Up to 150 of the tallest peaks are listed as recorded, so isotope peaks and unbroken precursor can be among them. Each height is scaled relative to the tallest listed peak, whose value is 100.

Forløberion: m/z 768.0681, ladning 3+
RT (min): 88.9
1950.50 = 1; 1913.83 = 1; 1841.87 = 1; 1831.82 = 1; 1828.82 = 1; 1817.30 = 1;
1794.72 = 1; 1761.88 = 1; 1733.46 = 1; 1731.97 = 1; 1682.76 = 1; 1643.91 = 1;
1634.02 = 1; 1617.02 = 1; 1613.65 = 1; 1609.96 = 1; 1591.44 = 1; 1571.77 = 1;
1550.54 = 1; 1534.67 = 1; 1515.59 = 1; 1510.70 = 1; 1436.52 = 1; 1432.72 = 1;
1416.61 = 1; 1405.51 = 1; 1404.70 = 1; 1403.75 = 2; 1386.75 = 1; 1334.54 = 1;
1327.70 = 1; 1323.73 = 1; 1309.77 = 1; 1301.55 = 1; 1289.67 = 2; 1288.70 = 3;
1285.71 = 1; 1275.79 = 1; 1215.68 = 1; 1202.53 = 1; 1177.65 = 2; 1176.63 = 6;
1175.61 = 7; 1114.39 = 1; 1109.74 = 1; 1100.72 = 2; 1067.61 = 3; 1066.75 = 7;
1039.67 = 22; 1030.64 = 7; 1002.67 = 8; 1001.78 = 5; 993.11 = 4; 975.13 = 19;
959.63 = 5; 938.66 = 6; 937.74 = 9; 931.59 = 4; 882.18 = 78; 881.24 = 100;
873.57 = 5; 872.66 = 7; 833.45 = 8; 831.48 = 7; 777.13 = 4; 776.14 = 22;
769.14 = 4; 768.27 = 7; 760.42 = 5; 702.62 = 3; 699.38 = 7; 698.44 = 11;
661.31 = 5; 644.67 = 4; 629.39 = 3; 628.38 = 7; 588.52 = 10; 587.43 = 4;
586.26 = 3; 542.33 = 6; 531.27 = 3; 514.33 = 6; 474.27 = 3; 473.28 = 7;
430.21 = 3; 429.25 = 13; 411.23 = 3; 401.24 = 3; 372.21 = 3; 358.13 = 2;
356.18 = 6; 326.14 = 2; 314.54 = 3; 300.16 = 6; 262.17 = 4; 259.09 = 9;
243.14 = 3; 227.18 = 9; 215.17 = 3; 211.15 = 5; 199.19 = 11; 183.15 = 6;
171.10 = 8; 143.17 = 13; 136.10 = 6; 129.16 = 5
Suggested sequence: GLEEIPIFDISEKAVNGVESR
Conf.: 99%
Runners-up: none close
PTMs: none
Calculated mass: 2301.1852 Da
Mass error: -1.2 ppm
Backbone bonds with an ion: 13 of 20
Taxon: Mus musculus
Order not fixed by the main ion series: G1-L2, P6-I7, S11-E12, N16-E19, S20-R21
Fragment annotation: 262.17 y2; 661.31 y6; 760.42 y7; 831.48 y8; 959.63 y9; 1175.61 y11; 588.52 y11++; 1288.70 y12; 1403.75 y13; 702.62 y13++; 776.14 y14++; 881.24 y16++; 937.74 y17++; 1066.75 y19++; 171.10 b2; 300.16 b3; 429.25 b4; 542.33 b5; 473.28 y4-NH3; 993.11 y18-H2O++; 411.23 b4-H2O; 143.17 a2; 401.24 a4; 514.33 a5; 430.21 b4 13C; 474.27 y4-NH3 13C; 1176.63 y11 13C; 1289.67 y12 13C; 1404.70 y13 13C

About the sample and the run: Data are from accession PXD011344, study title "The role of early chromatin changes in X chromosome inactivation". Sample organism: Mus musculus. Recorded for this sample: strain: TX1072 female embryonic stem cell line or derived clone; material: embryonic stem cell nuclear extract; extract: anti-FLAG immunoprecipitation, on-bead digest. The digest was prepared with trypsin. Instrument: Orbitrap Fusion; fragmentation: HCD. Fragments were measured at unit resolution, so match them within 0.5 m/z.